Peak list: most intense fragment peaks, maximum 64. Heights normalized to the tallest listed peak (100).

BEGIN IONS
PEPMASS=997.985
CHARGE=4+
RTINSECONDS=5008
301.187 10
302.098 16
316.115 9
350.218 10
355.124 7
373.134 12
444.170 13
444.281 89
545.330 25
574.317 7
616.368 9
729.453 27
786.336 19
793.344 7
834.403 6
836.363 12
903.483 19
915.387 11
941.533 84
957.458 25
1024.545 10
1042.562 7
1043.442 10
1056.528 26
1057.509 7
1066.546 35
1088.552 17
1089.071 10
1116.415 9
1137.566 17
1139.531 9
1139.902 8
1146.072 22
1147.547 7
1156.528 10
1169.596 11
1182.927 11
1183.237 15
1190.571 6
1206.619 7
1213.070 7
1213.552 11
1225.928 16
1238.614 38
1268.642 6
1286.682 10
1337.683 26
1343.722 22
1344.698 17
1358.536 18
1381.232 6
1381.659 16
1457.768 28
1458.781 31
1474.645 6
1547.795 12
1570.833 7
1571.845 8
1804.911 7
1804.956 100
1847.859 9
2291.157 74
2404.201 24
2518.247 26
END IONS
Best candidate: ADEGAEYDQHIEINLN[+0.9840]ELEPHINGPFTPDLATPISK - 0.65 or ADEGAEYDQHIEINLNELEPHIN[+0.9840]GPFTPDLATPISK - 0.20
Positional isomers that this scan does not fully resolve.
Neutral mass: 3987.911 Da
Peak annotations for the first candidate:
444.28	y4
545.33	y5
616.37	y6
729.45	y7
941.53	y9
1042.56	y10
1286.68	y12
1343.72	y13
1457.77	y14
1570.83	y15
1804.96	y17
1088.55	y20++
2291.16	y21
1146.07	y21++
2404.20	y22
2518.25	y23
316.12	b3
373.13	b4
444.17	b5
1116.42	b10
1358.54	b12
793.34	b14++
1137.57	y21-NH3++
355.12	b4-H2O
302.10	internal DEG
1458.78	y14 isotope
1571.85	y15 isotope

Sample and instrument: Species of origin: Sordaria macrospora. Conditions of this sample: strain: R19027 (wild type); genotype: wild type; genome: PRJNA391581; material: mycelium; time: 7 days; medium: BMM liquid medium; method: trypsin digestion, pH 8. The proteins underwent trypsin digestion.